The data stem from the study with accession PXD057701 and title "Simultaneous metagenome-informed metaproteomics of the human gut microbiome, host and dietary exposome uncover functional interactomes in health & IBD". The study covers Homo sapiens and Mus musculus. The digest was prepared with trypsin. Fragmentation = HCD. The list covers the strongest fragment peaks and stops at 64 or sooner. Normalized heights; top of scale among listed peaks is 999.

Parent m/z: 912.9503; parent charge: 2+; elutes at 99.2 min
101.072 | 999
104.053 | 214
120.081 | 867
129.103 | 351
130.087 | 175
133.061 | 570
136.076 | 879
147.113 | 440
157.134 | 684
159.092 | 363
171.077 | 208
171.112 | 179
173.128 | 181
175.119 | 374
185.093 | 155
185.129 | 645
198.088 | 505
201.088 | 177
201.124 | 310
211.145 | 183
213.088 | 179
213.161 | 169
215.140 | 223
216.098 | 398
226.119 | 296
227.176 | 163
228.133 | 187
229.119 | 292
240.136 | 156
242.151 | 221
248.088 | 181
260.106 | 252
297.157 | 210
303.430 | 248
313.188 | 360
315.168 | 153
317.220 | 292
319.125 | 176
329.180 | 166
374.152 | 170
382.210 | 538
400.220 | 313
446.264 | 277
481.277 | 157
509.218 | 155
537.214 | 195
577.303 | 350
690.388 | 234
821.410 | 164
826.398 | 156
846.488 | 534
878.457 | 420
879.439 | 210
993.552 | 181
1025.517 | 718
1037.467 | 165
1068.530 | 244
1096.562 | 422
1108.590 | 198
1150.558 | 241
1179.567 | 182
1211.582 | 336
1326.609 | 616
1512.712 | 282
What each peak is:
  147.113 y1
  317.220 y3
  446.264 y4
  577.303 y5
  690.388 y6
  878.457 y8
  1025.517 y9
  1096.562 y10
  1211.582 y11
  1326.609 y12
  1512.712 y14
  185.129 b2
  313.188 b3
  400.220 b4
  129.103 y1-H2O
  130.087 y1-NH3
  382.210 b4-H2O
  481.277 b5-H2O
  157.134 a2
  171.112 internal GL
  198.088 internal QS-H2O
  216.098 internal QS
  242.151 internal LQ
  297.157 internal QSV-H2O
  315.168 internal QSV
  329.180 internal LQS
  101.072 imm Q
  104.053 imm M
  120.081 imm F
Best hit: ALQSVDN(deam)AFGMLMEGLK
Match confidence: almost certain, 99%
PTMs: deamidation on N7
Molecular formula: C79H129N19O26S2
Monoisotopic mass: 1823.8798 Da
Intensity explained: 57%
Bonds covered: 13 of 16
Species: Mus musculus
Order not fixed by the main ion series: A1-L2, G10-M11, G15-L16